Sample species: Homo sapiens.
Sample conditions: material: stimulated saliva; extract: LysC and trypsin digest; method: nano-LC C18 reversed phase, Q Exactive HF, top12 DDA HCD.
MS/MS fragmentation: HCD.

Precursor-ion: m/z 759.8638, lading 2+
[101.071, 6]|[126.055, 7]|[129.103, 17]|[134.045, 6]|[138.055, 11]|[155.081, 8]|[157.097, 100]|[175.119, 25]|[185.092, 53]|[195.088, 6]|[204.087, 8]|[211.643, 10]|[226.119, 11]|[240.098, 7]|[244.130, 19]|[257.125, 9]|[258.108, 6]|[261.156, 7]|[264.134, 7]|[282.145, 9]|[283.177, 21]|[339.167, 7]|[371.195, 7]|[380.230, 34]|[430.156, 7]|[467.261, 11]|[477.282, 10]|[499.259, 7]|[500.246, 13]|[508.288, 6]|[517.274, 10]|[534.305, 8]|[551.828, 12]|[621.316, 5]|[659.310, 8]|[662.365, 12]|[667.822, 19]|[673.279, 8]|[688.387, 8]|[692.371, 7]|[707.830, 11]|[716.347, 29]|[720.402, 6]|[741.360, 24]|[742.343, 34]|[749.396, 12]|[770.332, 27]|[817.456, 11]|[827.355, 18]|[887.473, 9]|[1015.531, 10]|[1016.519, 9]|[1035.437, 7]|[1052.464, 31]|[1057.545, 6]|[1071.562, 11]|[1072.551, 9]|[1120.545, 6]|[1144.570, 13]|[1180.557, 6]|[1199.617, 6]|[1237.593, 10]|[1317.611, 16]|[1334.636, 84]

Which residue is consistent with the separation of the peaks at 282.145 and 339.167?
Spacing 57.022 -> glycine (G), residue mass 57.021.

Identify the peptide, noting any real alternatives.
SPPGKPQGPPQQEGN(deam)
Est. probability: 0.99
Alternatives: none found

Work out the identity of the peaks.
y1 +N(deam) at 134.045, y6 at 673.279, y7 +P at 770.332, y8 +G at 827.355, y10 +PQ at 1052.464, y11 +K at 1180.557, y12 +G at 1237.593, y13 +P at 1334.636, y13^2+ at 667.822, y14^2+ +P at 716.347, b2 +SP at 185.092, b3 +P at 282.145, b4 +G at 339.167, b5 +K at 467.261, b7 +PQ at 692.371, b8 +G at 749.396, b11 +PPQ at 1071.562, b12 +Q at 1199.617, y4-H2O at 430.156, y10-NH3 at 1035.437, y13-NH3 at 1317.611, y13-NH3^2+ at 659.310, y14-NH3^2+ at 707.830, b3-H2O at 264.134, a2 at 157.097, int. PG at 155.081, int. PQ at 226.119, int. QE-H2O at 240.098, int. QQ at 257.125, int. QE at 258.108, int. PGK at 283.177, int. PPGK at 380.230, int. PPGKP at 477.282, int. PGKPQ at 508.288, immonium Q at 101.071